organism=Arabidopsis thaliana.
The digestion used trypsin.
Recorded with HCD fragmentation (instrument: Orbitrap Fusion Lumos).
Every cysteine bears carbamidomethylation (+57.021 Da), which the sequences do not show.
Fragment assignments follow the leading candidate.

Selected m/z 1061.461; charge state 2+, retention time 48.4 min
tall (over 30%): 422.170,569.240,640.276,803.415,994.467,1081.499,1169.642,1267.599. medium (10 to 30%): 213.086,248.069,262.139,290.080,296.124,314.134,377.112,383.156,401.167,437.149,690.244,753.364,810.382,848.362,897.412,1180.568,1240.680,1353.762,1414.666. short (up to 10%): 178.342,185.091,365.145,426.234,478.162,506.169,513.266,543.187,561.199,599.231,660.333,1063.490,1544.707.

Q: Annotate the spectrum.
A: 262.14 y2, 422.17 y3, 569.24 y4, 640.28 y5, 753.36 y6, 810.38 y7, 897.41 y8, 994.47 y9, 1081.50 y10, 1180.57 y11, 1267.60 y12, 1414.67 y13, 1063.49 y10-H2O, 213.09 b2-H2O, 314.13 b3-H2O, 401.17 b4-H2O, 561.20 b5-H2O, 690.24 b6-H2O, 185.09 int SP, 248.07 int SC, 290.08 int CE, 377.11 int SCE, 426.23 int PSGLA, 437.15 int CEF, 478.16 int TSCE

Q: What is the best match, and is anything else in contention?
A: ETTSCEFSVSPSGLAFCDK 0.99

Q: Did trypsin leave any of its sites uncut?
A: No.